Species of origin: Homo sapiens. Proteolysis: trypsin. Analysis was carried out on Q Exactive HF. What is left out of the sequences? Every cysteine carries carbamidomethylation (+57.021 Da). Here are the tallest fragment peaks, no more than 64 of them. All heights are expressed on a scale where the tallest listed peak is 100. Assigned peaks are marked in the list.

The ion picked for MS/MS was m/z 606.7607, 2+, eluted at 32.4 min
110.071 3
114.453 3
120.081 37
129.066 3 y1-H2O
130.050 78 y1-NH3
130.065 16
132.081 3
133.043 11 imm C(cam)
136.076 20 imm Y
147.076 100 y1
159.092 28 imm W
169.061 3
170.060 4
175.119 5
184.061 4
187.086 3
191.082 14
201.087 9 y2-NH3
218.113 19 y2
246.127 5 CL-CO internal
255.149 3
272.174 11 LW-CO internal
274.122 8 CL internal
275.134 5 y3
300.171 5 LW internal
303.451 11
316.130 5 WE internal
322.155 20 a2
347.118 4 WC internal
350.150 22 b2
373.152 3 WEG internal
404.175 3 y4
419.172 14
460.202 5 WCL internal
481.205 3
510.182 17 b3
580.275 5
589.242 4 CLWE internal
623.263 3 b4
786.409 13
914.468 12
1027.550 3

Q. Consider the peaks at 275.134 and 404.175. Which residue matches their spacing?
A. Gap: 129.041 | Match: glutamate (E) | Residue mass: 129.043

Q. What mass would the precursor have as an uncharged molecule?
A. A neutral mass of 1211.507 Da follows from (m/z − 1.00728) × 2.

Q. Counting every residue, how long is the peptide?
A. Length: 9 residues.

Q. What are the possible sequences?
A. YWCLWEGAQ (0.99)

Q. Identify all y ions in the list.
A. y1, y2, y3 and y4.

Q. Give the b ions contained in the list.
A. b2, b3 and b4.